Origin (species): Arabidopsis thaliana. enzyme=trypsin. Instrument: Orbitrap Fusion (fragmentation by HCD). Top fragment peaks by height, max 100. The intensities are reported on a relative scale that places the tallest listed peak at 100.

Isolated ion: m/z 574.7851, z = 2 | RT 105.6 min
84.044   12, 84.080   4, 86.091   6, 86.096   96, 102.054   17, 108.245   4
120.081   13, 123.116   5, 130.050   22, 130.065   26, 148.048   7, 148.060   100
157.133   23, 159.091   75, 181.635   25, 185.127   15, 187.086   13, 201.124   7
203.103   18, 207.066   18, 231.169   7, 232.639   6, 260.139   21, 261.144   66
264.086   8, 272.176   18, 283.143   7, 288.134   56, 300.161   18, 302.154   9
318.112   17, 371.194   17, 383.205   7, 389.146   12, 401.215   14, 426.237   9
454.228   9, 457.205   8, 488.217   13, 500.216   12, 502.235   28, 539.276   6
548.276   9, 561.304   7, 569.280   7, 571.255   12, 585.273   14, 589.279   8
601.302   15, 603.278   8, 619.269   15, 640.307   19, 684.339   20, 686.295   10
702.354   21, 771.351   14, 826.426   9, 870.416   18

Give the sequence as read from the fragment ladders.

For the precursor at m/z 574.7851 in charge state 2+, the neutral mass is 1147.556 Da.

For the y series, read from the C-terminus and start from water plus a proton (19.018):
y1 148.060: +129.042 = E
y2 261.144: +113.084 = L/I
y4 548.276: +287.132 = possibly M + R, or T + W (order not shown)
Between the last y ion and the whole peptide (MH+): 600.29 = an unresolved gap

b series, read from the N-terminus, starting from a proton (1.007):
b2 185.127: +184.120 = possibly A + L/I (order not shown)
b3 300.161: +115.034 = D
b4 371.194: +71.033 = A
b5 502.235: +131.041 = M
b6 601.302: +99.067 = V
b7 702.354: +101.052 = T
Step from the final b ion to the whole peptide (MH+ - H2O): 428.20 = an unresolved gap

The complement of y 261.144 lies 186.07 from b 702.354: W

Combined: [184.120]DAMVTWLE. These steps give only the mass of each gap. Mass does not tell L from I, so L stands for either.

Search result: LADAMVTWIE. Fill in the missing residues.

LA weighs 184.121, for the gap of 184.120.
Peptide mass: 1147.558 Da (calculated).

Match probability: 99%
Assigned peaks: y1 = 148.060; immonium L/I = 86.096; immonium W = 159.091; y2 = 261.144; internal TW = 288.134; b5 = 502.235; a2 = 157.133; y1-H2O = 130.050; internal TW-CO = 260.139; b7 = 702.354; b7-H2O = 684.339; b3 = 300.161; b8-H2O = 870.416; immonium E = 102.054; b4 = 371.194; internal DAM = 318.112; b2 = 185.127; b6 = 601.302; immonium E-H2O = 84.044; internal AMV = 302.154; y4 = 548.276; internal VT = 201.124